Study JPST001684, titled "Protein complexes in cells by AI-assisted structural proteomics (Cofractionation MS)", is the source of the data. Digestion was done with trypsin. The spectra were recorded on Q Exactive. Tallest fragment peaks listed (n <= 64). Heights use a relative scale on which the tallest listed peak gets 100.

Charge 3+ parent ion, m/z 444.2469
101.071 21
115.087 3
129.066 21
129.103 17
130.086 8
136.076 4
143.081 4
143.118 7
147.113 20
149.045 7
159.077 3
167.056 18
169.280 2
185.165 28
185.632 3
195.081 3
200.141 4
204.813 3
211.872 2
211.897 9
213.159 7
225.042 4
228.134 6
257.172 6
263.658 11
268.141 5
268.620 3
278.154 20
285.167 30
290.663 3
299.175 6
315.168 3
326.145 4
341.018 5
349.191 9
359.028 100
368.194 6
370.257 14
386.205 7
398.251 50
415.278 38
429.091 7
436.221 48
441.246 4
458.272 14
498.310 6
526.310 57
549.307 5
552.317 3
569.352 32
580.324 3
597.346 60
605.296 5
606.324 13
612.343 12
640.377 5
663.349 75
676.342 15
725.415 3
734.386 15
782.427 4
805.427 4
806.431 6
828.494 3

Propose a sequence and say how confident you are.
RQLQAAGGISAMK
Est. probability: 99%

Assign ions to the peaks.
101.071  imm. Q
115.087  int. AA-CO
129.066  int. AG
129.103  y1-H2O
130.086  y1-NH3
143.081  int. AA
147.113  y1
159.077  int. SA
228.134  int. GGI
257.172  a2
263.658  b4²⁺
268.141  b2-NH3
278.154  y2
285.167  b2
290.663  b5-NH3²⁺
299.175  b5²⁺
315.168  int. GGIS
349.191  y3
370.257  a3
398.251  b3
436.221  y4
441.246  int. QLQA
526.310  b4
549.307  y5
569.352  a5
580.324  b5-NH3
597.346  b5
606.324  y6
663.349  y7
734.386  y8
782.427  b8
805.427  y9

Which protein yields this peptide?
Cell division protein FtsZ (ftsZ, P17865), residues 143 to 155.

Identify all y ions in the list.
y1, y2, y3, y4, y5, y6, y7, y8 and y9.

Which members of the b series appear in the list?
b2, b3, b4, b5 and b8.

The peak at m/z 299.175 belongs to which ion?
At m/z 299.175 the ion is b5²⁺, which denotes the first 5 residues (RQLQA), charge 2+.